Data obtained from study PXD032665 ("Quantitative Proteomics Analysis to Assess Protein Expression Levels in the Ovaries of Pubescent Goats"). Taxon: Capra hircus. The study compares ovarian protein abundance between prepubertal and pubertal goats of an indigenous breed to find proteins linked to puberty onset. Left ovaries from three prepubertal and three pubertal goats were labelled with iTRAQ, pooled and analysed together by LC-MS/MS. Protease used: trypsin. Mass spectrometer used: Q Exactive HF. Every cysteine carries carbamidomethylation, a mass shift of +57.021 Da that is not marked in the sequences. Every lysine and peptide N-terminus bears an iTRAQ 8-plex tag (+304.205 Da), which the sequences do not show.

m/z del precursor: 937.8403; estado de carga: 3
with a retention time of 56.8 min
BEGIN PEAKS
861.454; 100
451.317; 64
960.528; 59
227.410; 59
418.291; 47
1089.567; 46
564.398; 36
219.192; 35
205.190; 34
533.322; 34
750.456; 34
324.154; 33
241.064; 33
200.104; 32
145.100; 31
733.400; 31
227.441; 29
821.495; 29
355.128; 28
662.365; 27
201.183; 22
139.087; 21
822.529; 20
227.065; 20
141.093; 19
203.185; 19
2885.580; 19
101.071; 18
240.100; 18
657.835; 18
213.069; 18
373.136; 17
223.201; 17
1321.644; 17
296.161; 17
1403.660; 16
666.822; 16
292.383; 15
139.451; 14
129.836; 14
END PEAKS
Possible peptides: {"IDEAQVEQDAQALFQAGELK": "very strong, 99%"}
Modifications: only the fixed ones; Calculated monoisotopic mass: 2810.4912 Da; Precursor error: +2.8 ppm; Matched intensity: 49%; Bonds covered: 11 of 19; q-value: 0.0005; Observed mass: 2810.499 Da; Residues the ladder does not order: Q8-Q15, G17-E18
Matched peaks:
y1+	451.32
y2+	564.40
y4+	750.46
y5+	821.50
b1+	418.29
b2+	533.32
b3+	662.37
b4+	733.40
b5+	861.45
b6+	960.53
b7+	1089.57
int. AQ	200.10
int. EQD	373.14
imm(Q)	101.07